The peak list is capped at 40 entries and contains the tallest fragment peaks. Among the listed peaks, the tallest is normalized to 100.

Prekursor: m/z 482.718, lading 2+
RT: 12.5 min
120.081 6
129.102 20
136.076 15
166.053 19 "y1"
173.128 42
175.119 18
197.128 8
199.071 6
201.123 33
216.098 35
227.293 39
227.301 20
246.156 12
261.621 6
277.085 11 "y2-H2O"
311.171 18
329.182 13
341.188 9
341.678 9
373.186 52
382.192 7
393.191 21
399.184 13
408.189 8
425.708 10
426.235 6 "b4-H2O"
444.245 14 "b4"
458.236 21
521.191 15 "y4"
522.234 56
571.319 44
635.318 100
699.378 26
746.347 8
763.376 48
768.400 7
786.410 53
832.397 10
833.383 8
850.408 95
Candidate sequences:
* SDKLPEEM(+15.99) 45%

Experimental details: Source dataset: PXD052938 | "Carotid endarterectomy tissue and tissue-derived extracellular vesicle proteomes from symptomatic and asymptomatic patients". The biological source of the sample is Homo sapiens. Peptides were produced with trypsin as the protease. For these measurements the instrument was Orbitrap Exploris 480 and fragmentation was done by HCD.